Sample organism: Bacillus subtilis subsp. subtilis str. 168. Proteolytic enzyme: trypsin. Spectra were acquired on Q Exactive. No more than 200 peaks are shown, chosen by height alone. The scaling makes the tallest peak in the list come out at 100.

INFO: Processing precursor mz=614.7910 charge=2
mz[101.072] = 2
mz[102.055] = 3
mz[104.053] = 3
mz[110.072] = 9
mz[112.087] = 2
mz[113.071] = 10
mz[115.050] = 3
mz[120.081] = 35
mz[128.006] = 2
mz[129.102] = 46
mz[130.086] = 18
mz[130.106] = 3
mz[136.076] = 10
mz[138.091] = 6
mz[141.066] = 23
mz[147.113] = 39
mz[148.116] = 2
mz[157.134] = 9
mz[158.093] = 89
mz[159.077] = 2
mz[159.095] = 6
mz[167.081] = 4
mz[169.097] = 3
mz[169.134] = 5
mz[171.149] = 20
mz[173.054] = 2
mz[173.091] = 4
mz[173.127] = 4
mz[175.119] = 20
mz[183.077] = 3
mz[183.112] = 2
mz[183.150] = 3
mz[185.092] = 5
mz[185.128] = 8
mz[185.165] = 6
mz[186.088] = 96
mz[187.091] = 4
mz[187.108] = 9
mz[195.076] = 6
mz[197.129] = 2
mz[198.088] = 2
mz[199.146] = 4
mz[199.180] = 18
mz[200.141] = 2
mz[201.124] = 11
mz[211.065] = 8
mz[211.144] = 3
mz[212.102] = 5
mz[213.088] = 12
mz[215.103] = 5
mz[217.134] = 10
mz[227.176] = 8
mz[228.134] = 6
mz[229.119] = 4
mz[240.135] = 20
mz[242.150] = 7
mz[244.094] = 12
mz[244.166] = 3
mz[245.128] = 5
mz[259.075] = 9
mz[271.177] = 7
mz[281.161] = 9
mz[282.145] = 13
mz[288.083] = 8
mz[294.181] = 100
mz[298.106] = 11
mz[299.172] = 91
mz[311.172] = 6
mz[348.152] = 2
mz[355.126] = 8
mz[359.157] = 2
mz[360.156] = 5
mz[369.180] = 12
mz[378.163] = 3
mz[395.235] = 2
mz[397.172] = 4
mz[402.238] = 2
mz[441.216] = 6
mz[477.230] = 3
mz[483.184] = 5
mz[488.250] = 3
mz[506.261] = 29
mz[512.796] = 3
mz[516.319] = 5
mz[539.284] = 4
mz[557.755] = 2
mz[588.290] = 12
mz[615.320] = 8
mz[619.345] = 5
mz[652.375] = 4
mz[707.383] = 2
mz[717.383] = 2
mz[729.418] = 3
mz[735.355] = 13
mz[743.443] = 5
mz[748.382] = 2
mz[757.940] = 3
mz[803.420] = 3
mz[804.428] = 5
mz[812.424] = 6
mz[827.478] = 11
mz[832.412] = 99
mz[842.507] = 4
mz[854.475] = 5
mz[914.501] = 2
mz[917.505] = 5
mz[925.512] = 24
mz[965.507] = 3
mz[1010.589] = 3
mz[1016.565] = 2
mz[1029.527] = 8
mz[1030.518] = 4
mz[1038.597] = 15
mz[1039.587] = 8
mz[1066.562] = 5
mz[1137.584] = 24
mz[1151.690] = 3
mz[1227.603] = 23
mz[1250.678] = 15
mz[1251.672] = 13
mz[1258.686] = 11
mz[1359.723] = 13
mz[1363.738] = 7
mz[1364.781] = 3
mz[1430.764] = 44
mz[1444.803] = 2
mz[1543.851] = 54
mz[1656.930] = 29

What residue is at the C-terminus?
R (arginine).

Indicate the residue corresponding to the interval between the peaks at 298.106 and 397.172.
Taking the difference yields 99.066, in agreement with valine (V), residue mass 99.068.

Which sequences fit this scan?
(pyro)-QADVPFFHER 0.99

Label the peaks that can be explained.
101.072 [immonium Q] | 102.055 [immonium E] | 110.072 [immonium H] | 112.087 [immonium R-NH3] | 120.081 [immonium F] | 158.093 [y1-NH3] | 159.095 [y1-NH3 isotope] | 175.119 [y1] | 183.077 [b2] | 298.106 [b3] | 369.180 [a4] | 397.172 [b4] | 441.216 [y3] | 588.290 [y4] | 735.355 [y5] | 832.412 [y6]

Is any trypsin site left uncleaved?
It has none.